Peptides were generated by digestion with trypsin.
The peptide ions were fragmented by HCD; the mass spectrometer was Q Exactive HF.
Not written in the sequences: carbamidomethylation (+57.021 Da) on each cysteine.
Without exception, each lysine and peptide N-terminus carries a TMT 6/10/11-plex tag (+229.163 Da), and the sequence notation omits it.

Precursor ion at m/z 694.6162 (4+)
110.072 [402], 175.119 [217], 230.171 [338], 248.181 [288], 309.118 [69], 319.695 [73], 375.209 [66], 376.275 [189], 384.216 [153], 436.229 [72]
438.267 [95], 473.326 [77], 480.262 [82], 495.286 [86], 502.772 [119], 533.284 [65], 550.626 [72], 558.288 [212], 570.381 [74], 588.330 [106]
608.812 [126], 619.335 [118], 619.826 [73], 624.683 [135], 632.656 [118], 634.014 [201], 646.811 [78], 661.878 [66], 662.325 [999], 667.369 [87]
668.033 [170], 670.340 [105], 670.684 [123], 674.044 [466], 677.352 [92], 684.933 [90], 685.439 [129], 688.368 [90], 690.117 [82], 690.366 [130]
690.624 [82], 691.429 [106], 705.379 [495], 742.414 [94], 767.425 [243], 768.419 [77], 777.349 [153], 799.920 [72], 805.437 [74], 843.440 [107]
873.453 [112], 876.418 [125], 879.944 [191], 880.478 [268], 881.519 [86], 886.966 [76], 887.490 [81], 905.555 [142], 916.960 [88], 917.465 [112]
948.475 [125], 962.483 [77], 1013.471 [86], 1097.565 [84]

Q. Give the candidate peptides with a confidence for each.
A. AHLSELHCDKLHVDPENFR
Match probability: 99%

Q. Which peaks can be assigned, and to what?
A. 175.12 [y(1)]; 436.23 [y(3)]; 662.33 [y(5)]; 777.35 [y(6)]; 876.42 [y(7)]; 1013.47 [y(8)]; 742.41 [y(10)^2]; 495.29 [y(10)^3]; 799.92 [y(11)^2]; 879.94 [y(12)^2]; 948.48 [y(13)^2]; 632.66 [y(13)^3]; 670.34 [y(14)^3]; 438.27 [b(2)]; 319.70 [b(4)^2]; 767.43 [b(5)]; 384.22 [b(5)^2]; 646.81 [b(9)^2]; 550.63 [b(10)^3]; 588.33 [b(11)^3]; 634.01 [b(12)^3]; 705.38 [b(14)^3]; 375.21 [b(5)-18^2]; 1097.57 [b(15)-17^2]; 690.12 [parent-18^4]; 690.37 [parent-17^4]; 110.07 [immonium H]; 230.17 [intact tag]

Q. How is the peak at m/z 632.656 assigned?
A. The signal at m/z 632.656 corresponds to y(13)^3, namely the last 13 residues (HCDKLHVDPENFR), charge 3+.

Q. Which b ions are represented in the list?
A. b2, b4, b5, b9, b10, b11, b12 and b14.